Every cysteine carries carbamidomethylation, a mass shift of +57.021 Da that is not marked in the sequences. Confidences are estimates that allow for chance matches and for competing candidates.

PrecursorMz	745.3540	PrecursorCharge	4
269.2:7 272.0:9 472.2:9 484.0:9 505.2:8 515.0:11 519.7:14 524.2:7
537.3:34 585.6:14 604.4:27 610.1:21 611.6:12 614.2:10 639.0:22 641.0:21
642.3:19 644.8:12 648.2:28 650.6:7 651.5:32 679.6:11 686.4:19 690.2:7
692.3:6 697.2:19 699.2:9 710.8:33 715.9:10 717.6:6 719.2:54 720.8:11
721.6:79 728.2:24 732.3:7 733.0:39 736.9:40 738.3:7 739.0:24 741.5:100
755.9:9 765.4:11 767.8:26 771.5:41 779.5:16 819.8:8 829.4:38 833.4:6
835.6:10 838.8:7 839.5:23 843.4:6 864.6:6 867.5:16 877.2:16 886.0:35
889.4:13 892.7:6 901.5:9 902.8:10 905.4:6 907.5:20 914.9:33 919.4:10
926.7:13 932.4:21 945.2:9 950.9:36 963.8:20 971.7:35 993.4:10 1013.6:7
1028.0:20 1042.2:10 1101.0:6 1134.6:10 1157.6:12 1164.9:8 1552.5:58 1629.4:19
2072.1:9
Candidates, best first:
1. KGFGFIEQEDGNDVFVHHSAINASGFR - 0.99
Molecular formula: C133H192N38O41
Monoisotopic mass: 2977.4107 Da
Mass error: -8.0 ppm
Intensity explained: 38%
Cleavages seen: 14 of 26
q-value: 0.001
Order not shown by the fragments: G2-I6, N12-D13, F15-H17, A20-I21, N22-S24, G25-R27
Identified fragments: 515.0 = y14^3+; 537.3 = y5 or b5; 610.1 = y17^3+; 641.0 = b17^3+; 650.6 = b6; 651.5 = y6; 686.4 = b18^3+; 719.2 = b13^2+; 721.6 = y13^2+; 771.5 = y14^2+; 779.5 = b7; 819.8 = y15-H2O^2+; 833.4 = b15-H2O^2+; 835.6 = y8; 867.5 = b24^3+; 886.0 = y16^2+; 889.4 = b8-H2O; 907.5 = b8; 914.9 = y17^2+; 950.9 = y26^3+; 971.7 = y18^2+; 1101.0 = y20^2+; 1134.6 = b10-NH3; 1164.9 = b21^2+ or y21^2+; 2072.1 = y19

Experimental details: The sample analysed here came from Desulfonema magnum str. Montpellier. Conditions of this sample: material: cells; medium: succinate; extract: whole-cell lysate, in-solution tryptic digest (shotgun). Digestion: trypsin. MS used: Bruker Daltonics amaZon series. Fragments were measured at unit resolution, so match them within 0.5 m/z.